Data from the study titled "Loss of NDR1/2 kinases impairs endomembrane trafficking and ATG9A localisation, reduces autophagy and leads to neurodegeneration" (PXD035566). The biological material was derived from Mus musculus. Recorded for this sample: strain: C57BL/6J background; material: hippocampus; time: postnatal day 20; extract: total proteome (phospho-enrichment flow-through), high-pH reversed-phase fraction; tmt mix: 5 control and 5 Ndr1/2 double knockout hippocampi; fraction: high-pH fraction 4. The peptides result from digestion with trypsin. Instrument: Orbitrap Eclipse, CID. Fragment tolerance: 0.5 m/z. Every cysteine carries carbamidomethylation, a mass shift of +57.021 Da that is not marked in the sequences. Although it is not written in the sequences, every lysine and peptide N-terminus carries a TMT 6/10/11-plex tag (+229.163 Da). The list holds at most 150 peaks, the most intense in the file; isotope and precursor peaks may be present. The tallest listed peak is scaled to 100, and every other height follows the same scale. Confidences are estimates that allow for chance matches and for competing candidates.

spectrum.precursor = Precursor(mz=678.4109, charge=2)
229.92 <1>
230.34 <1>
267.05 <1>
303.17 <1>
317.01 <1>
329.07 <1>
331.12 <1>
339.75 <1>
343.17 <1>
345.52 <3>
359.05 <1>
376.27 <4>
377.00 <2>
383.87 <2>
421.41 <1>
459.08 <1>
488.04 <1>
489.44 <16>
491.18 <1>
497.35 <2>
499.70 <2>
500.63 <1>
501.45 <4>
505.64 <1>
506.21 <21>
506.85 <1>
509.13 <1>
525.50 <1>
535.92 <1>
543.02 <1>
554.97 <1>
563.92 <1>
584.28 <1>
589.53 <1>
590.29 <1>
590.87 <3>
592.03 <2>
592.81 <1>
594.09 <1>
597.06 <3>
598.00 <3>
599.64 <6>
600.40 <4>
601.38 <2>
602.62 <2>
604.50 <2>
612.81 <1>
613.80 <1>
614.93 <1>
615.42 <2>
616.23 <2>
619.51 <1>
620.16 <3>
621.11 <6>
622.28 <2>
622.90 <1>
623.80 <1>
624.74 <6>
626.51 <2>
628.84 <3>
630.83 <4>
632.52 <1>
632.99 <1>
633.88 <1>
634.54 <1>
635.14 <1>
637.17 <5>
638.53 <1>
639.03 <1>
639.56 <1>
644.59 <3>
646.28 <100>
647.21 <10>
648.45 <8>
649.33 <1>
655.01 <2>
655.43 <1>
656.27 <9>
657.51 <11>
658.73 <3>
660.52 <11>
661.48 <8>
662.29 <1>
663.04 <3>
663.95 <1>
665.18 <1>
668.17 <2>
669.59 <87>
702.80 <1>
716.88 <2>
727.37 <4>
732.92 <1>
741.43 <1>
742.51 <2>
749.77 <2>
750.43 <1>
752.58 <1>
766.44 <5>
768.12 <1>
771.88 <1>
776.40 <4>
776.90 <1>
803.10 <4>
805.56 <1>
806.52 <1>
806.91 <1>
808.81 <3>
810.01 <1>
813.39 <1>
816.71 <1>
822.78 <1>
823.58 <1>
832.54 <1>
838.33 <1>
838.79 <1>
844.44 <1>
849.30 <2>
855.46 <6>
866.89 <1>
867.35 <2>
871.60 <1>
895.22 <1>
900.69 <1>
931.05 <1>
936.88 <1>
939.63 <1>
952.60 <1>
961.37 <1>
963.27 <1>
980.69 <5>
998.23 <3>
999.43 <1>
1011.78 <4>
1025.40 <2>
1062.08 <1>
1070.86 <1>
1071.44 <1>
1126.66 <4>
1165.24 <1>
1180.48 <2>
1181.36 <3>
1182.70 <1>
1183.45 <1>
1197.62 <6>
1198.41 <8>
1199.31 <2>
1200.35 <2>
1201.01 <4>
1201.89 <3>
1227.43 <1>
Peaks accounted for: y1 at 376.27 | y2 at 489.44 | y4 at 727.37 | y5 at 855.46 | y6 at 1011.78 | y6(2+) at 506.21 | b2 at 501.45 | b4 at 766.44 | b6 at 980.69 | precursor-18(2+) at 669.59
Candidate: DRQHTLK [99%]
PTMs: only the fixed ones
Molecular formula: C53[13C]8H104N16[15N]2O16
Calculated monoisotopic mass: 1354.8087 Da
Explained intensity: 29%
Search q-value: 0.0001
Species: Mus musculus
Order not fixed by the main ion series: none